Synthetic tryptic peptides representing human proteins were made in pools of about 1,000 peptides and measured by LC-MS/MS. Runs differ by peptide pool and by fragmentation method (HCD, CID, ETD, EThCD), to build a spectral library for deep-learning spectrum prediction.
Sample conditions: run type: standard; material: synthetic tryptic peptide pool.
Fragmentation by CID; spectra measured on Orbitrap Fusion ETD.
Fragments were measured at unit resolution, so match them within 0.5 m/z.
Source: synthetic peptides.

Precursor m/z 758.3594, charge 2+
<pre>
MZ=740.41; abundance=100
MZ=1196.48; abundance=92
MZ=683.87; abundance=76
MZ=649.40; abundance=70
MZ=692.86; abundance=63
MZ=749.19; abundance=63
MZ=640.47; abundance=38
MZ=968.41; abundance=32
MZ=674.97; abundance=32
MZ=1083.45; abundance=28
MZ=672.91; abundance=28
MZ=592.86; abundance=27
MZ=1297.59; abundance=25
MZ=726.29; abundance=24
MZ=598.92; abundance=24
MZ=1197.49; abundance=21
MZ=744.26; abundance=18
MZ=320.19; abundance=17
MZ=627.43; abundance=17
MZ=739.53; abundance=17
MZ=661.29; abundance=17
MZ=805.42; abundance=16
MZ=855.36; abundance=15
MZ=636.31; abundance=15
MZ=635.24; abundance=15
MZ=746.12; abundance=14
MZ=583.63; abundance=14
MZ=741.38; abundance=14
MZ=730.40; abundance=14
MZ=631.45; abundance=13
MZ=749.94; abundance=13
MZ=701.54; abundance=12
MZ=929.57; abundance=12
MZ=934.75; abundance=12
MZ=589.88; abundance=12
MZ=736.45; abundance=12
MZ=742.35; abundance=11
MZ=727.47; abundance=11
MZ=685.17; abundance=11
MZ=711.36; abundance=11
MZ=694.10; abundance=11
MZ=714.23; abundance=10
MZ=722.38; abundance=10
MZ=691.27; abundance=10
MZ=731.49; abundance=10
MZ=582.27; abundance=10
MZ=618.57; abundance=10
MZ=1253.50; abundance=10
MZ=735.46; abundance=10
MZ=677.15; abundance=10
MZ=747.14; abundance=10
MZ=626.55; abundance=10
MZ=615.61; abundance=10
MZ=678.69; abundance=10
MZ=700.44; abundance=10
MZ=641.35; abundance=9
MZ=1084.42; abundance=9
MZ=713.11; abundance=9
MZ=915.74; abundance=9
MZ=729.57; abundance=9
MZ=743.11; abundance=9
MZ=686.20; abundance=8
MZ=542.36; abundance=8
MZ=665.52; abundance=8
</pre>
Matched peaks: 320.19 y3 +TSL, 661.29 y6 +LDI, 672.91 y12 2+, 582.27 b5, 726.29 b7 +GS, 855.36 b8 +E, 968.41 b9 +L, 1083.45 b10 +D, 1196.48 b11 +I, 1297.59 b12 +T, 649.40 b12 2+, 692.86 b13 2+ +S, 749.19 prec-H2O 2+, 727.47 b7 M+1, 1084.42 b10 M+1, 1197.49 b11 M+1
ID: GNHLC(+57.02)GSELDITSL
Confidence in the match: 0.99
Modifications: carbamidomethylation on C5; Formula: C62H102N18O24S; Calculated mass: 1514.7035 Da; Mass error: +0.5 ppm; Matched intensity: 40%; Bond coverage: 9 of 13; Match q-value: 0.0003; Precursor neutral mass: 1514.704 Da; Residues the ladder does not order: G1-N2, H3-C5, G6-S7